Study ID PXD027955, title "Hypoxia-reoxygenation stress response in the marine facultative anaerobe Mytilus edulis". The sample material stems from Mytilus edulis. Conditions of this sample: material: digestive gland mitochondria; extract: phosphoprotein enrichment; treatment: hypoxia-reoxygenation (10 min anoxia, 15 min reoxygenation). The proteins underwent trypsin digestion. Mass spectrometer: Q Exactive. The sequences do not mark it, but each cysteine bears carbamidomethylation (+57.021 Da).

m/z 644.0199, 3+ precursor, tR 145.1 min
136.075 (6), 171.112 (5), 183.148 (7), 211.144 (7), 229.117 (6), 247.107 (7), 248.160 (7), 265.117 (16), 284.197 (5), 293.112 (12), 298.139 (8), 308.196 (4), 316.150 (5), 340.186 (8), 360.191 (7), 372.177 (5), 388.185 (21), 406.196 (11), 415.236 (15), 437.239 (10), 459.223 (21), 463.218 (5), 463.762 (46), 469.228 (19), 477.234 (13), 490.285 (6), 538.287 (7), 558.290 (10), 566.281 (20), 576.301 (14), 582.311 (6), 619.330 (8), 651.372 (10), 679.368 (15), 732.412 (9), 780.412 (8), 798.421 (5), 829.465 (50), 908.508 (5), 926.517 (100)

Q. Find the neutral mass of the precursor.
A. The expression (m/z − 1.00728) × 3 evaluates to 1929.038 Da.

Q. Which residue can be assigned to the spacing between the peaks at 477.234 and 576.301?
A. The spacing comes out at 99.067. That corresponds to valine (V), residue mass 99.068.

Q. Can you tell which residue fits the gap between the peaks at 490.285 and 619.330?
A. The gap amounts to 129.045; the matching residue is glutamate (E) at residue mass 129.043.

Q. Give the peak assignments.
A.
m/z 926.52: y8
m/z 829.47: y7
m/z 463.76: y8^2+
m/z 388.19: b3-H2O
m/z 459.22: b4-H2O
m/z 566.28: PPLEE internal
m/z 469.23: PLEE internal
m/z 265.12: a2
m/z 415.24: y7^2+
m/z 679.37: PPLEEI internal
m/z 576.30: b5
m/z 477.23: b4
m/z 293.11: b2
m/z 406.20: b3
m/z 558.29: b5-H2O
m/z 437.24: PPLE internal
m/z 732.41: y6
m/z 619.33: y5
m/z 298.14: LDS-H2O internal
m/z 340.19: PLE internal
m/z 248.16: y2
m/z 211.14: LP internal
m/z 183.15: LP-CO internal
m/z 582.31: PLEEI internal
m/z 136.08: immonium Y
m/z 490.29: y4
m/z 229.12: LD internal
m/z 316.15: LDS internal
m/z 171.11: AV internal
m/z 908.51: y8-H2O
m/z 372.18: LEE internal
m/z 284.20: IAV internal
m/z 308.20: LPP internal

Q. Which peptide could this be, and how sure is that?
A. EYIAVLDSLPPLEEITK
Certainty: confident, 99%